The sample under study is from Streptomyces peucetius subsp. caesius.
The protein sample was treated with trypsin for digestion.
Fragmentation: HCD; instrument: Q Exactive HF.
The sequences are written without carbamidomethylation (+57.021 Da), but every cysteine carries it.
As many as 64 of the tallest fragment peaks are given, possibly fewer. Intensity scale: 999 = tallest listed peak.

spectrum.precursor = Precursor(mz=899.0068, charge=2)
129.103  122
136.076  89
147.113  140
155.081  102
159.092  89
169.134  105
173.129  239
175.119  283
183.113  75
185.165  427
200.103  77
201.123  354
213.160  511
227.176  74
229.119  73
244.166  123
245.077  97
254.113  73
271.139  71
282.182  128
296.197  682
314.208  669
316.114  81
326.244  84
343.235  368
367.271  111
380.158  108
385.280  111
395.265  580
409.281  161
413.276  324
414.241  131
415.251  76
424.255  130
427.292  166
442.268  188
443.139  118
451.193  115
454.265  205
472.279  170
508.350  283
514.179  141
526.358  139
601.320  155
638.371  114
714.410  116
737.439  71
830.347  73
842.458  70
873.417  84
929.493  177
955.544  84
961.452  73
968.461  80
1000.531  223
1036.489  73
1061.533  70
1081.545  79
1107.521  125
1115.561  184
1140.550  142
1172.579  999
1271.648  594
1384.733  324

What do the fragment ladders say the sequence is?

Precursor at m/z 899.0068 and 2+, hence neutral mass 1795.999 Da.

y series, read from the C-terminus, beginning at water plus a proton (19.018):
y1 147.113: +128.095 = K
y3 343.235: +196.122 = perhaps P + V (order unknown)
y4 472.279: +129.044 = E
y5 601.320: +129.041 = E
y6 714.410: +113.090 = L/I
y7 842.458: +128.048 = Q
y8 929.493: +87.035 = S
y9 1000.531: +71.038 = A
y10 1115.561: +115.030 = D
y11 1172.579: +57.018 = G
y12 1271.648: +99.069 = V
y13 1384.733: +113.085 = L/I
From the final y ion to the whole peptide (MH+): 412.27 = a gap of unknown composition

b ions read from the N-terminal end; the starting point is a proton (1.007):
b2 213.160: +212.153 = perhaps L/I + V (order unknown)
b3 314.208: +101.048 = T
b4 413.276: +99.068 = V
b5 526.358: +113.082 = L/I
b 955.544: +429.186 = a gap of unknown composition

Combined: (212.153 Da)TVLVGDASQLEE(196.122 Da)K. These steps give only the mass of each gap. Read L as L or I.

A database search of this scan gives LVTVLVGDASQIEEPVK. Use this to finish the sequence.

212.153 Da is LV, whose residues add up to 212.152.
196.122 Da is PV, whose residues add up to 196.121.
Whole peptide: calculated 1795.993 Da, measured 1795.999.

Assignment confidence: very high
Fragment ions: y1-H2O (129.103) | y1 (147.113) | int. VT-CO (173.129) | int. VT-H2O (183.113) | a2 (185.165) | int. VT (201.123) | b2 (213.160) | b3-H2O (296.197) | b3 (314.208) | y3 (343.235) | a4 (385.280) | b4-H2O (395.265) | b4 (413.276) | y4-H2O (454.265) | y4 (472.279) | b5-H2O (508.350) | b5 (526.358) | y5 (601.320) | y6 (714.410) | y7 (842.458) | y8 (929.493) | b10 (955.544) | y9 (1000.531) | y10 (1115.561) | y11 (1172.579) | y12 (1271.648) | y13 (1384.733)